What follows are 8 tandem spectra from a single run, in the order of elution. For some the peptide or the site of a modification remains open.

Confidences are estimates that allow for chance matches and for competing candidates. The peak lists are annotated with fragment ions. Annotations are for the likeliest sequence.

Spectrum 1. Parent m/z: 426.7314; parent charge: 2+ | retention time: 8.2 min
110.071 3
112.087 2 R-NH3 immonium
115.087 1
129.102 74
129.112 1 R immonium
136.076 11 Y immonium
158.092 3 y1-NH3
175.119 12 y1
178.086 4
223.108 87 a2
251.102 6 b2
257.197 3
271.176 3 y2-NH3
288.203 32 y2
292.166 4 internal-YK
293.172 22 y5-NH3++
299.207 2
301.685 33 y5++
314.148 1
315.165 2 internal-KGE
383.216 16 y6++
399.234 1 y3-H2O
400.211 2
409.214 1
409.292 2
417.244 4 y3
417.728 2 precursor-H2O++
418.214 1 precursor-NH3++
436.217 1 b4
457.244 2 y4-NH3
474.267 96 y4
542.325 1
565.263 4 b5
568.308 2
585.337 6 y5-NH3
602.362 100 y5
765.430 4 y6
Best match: SYKGEIR
Posterior probability: 99%

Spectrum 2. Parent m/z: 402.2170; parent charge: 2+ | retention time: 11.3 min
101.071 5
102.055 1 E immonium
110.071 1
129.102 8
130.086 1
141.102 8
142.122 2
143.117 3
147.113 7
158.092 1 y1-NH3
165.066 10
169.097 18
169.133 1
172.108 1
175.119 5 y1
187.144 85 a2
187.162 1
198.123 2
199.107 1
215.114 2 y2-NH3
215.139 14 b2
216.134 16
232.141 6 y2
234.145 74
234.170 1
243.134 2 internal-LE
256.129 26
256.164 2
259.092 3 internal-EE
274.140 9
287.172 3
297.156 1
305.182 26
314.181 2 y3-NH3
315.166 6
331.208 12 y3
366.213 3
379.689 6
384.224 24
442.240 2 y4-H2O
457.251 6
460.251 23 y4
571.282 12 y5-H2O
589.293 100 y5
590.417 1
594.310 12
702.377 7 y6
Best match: TLEEVGR
Posterior probability: 99%

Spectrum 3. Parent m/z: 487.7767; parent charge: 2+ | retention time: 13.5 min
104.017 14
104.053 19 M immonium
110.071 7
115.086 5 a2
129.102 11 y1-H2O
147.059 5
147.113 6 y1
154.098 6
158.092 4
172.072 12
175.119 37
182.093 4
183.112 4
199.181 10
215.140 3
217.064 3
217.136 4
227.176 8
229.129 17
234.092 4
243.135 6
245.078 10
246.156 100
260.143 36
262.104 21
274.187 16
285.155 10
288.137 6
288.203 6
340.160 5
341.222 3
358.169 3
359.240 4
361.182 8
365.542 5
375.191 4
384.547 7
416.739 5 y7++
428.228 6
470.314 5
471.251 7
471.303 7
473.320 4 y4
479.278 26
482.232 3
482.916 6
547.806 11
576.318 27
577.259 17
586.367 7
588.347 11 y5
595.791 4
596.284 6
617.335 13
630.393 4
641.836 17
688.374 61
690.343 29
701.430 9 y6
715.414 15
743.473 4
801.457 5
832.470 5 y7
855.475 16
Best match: AAMLDVARK
Posterior probability: 90%
Probable second peptide in the scan: NGIITDGER (2+), giving 172.072: b2 | 175.119: y1 | 285.155: b3 | 361.182: y3 | 577.259: y5 | 690.343: y6

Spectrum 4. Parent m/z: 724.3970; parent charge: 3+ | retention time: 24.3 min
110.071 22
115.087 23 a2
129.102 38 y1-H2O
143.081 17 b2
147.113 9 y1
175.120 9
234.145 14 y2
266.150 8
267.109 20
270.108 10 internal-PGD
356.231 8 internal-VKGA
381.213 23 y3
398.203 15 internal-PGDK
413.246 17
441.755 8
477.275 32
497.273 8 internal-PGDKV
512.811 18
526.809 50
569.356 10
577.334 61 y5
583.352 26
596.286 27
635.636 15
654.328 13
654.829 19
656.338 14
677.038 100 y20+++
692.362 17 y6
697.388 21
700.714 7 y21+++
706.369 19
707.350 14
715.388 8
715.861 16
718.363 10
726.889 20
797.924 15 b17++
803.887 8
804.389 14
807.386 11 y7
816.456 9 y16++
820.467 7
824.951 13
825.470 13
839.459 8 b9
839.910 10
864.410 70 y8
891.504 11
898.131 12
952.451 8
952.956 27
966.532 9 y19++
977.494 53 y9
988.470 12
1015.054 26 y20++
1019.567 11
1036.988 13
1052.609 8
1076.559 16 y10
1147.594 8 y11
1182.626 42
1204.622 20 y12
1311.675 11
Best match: AAPGDKVTVKGAVIGDDPVFSK
Posterior probability: 99%

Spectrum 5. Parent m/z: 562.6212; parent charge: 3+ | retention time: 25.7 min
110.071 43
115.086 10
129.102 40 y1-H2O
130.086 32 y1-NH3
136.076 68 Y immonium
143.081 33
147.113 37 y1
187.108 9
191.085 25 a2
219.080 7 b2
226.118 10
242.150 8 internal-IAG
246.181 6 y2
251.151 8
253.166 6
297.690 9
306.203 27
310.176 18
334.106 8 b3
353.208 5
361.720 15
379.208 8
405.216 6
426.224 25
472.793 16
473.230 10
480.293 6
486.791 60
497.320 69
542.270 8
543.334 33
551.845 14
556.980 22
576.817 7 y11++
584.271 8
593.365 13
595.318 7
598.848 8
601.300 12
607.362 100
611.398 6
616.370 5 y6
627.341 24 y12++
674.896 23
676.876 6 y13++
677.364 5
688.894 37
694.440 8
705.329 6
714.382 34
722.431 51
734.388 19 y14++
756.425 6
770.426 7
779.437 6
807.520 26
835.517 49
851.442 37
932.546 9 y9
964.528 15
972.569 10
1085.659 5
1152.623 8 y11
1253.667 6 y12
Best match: SMDVTGYSTKIAGEVK
Posterior probability: 99%
Probable second peptide in the scan: LRLNPQIHLQYYK (3+), giving 310.176: y2 | 497.320: b4 | 601.300: y4 | 714.382: y5 | 722.431: b6 | 835.517: b7 | 851.442: y6 | 964.528: y7 | 972.569: b8 | 1085.659: b9

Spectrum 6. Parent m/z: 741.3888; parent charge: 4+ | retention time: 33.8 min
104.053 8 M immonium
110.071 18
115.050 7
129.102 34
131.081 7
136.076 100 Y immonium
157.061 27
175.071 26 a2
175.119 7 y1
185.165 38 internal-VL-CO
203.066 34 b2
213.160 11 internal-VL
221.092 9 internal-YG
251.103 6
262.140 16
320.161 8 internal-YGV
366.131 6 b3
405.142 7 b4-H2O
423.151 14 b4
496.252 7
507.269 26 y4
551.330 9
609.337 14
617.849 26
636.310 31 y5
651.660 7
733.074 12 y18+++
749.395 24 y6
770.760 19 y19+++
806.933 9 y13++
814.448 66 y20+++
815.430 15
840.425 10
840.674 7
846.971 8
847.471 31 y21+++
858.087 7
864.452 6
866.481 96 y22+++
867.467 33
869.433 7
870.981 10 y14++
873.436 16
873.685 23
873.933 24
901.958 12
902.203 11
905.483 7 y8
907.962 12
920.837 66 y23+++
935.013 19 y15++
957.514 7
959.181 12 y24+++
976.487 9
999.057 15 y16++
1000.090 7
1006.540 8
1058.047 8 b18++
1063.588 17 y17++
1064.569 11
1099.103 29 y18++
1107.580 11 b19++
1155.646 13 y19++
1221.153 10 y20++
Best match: SDYGVMLAEKQKLRFQYGVLEGQFR
Posterior probability: 99%

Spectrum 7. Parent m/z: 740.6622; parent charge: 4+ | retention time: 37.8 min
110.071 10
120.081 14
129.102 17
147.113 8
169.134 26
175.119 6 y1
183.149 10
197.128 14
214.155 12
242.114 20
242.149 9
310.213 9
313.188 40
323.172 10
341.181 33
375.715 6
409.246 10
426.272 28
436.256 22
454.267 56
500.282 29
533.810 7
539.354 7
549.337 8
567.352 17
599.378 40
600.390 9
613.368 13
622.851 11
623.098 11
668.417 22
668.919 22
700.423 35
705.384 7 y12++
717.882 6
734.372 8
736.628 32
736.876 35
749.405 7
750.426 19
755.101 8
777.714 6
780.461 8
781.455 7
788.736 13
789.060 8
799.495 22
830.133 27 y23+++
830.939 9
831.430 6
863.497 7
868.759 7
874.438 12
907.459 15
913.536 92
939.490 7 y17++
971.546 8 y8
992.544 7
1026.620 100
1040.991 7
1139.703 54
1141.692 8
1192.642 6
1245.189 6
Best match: EAASIAALIKNPNGLSPLNNPASNLKWR
Posterior probability: 60%
Probable second peptide in the scan: SGPVLINVTPELLK (2+), giving 147.113: y1 | 242.114: b3 | 341.181: b4 | 454.267: b5 | 567.352: b6 | 599.378: y5 | 700.423: y6 | 780.461: b8 | 799.495: y7 | 913.536: y8 | 1026.620: y9 | 1139.703: y10

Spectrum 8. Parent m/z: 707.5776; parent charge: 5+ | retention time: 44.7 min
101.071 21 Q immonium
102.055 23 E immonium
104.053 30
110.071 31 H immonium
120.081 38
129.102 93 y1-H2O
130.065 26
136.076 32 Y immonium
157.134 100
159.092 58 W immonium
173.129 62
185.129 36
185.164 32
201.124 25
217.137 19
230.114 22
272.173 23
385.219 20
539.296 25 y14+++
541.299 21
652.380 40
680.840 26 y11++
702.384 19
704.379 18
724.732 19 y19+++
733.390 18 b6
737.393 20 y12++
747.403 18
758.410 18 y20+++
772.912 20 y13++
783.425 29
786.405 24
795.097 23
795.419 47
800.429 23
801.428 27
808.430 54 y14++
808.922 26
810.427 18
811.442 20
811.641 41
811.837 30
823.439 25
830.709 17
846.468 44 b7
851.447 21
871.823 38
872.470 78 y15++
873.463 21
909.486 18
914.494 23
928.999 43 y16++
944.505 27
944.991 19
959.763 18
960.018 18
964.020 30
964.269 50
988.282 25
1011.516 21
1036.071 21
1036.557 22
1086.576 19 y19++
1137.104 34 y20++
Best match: YQKVVDIWTQTTDVIQAALYRKLEHNEGSK
Posterior probability: 90%

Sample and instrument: The sample originates from Akkermansia muciniphila ATCC BAA-835. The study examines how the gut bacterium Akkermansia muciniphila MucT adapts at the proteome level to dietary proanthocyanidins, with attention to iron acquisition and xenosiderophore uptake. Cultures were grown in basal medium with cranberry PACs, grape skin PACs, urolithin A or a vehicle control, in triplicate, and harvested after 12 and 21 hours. Sample conditions: strain: MucT (ATCC BAA-835); material: cells; medium: basal medium; treatment: vehicle control; time: 21 h. Digestion enzyme: trypsin. Instrument: Orbitrap Exploris 480 (fragmentation by HCD).